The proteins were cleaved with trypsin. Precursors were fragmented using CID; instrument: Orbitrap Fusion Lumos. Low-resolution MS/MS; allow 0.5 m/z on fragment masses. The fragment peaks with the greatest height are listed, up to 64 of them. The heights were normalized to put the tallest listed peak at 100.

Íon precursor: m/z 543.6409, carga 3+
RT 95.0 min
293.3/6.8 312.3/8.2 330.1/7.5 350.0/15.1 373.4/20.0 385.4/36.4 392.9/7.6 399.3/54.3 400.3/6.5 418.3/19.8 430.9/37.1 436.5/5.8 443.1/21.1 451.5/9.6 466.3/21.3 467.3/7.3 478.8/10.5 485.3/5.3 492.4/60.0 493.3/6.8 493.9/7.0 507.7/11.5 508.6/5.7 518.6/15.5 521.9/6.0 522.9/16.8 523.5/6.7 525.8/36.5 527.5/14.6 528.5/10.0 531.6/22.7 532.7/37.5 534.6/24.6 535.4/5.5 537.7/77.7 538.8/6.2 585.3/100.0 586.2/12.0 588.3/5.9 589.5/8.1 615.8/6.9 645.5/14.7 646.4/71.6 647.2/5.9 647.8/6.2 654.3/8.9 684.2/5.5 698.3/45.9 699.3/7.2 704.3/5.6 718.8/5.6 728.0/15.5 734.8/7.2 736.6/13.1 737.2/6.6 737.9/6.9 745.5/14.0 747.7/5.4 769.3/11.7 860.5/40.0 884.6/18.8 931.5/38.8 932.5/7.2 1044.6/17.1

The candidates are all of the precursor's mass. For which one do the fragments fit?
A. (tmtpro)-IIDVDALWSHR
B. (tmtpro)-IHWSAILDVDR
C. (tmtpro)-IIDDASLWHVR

Which one? A, (tmtpro)-IIDVDALWSHR. Matches among the b and y ions: 19 for A, 3 for B and 6 for C.

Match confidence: firm, 99%
Assignments:
312.3: y_2
399.3: y_3
585.3: y_4
293.3: y_4++
698.3: y_5
350.0: y_5++
769.3: y_6
385.4: y_6++
443.1: y_7++
492.4: y_8++
418.3: b_1
646.4: b_3
745.5: b_4
373.4: b_4++
860.5: b_5
430.9: b_5++
931.5: b_6
466.3: b_6++
1044.6: b_7
522.9: b_7++
615.8: b_8++
728.0: b_10++
537.7: parent-H2O+++
400.3: y_3 isotope
586.2: y_4 isotope
699.3: y_5 isotope
932.5: b_6 isotope